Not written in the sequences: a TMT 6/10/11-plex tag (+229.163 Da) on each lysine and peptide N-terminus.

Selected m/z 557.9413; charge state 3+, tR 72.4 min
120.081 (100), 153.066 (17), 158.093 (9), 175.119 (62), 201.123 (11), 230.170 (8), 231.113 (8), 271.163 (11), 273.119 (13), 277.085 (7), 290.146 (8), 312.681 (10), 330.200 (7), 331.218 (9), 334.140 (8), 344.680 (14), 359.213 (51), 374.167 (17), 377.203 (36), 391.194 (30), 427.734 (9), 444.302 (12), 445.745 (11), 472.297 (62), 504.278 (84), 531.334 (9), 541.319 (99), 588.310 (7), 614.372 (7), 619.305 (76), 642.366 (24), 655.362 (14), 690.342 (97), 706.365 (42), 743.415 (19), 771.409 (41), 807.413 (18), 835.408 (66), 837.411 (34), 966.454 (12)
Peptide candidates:
  ELSM[Oxidation]EFADITDR	99%
Monoisotopic mass: 1670.8024 Da
Precursor error: -0.2 ppm
Explained intensity: 86%
Bond coverage: 10 of 11
Source protein: NADH dehydrogenase (ubiquinone) 23 kDa subunit (ND-23, Q9VF27)
Location: 50-61
Organism: Drosophila melanogaster
Order not fixed by the main ion series: S3-M4
Assignments: y1 (175.119), y2 (290.146), y3 (391.194), y4 (504.278), y5 (619.305), y6 (690.342), y7 (837.411), y8 (966.454), b1 (359.213), b2 (472.297), b4 (706.365), b5 (835.408), y1-NH3 (158.093), y2-NH3 (273.119), y3-NH3 (374.167), b3-H2O (541.319), b4-CH4SO (642.366), b5-CH4SO (771.409), a1 (331.218), a2 (444.302), a3 (531.334), a5 (807.413), internal LS (201.123), internal M[Oxidation]E (277.085), internal FAD (334.140), imm F (120.081), tag ion (230.170)

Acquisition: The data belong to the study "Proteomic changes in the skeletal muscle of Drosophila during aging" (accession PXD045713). Origin (species): Drosophila melanogaster. Digest: trypsin. Instrument: Orbitrap Fusion, HCD.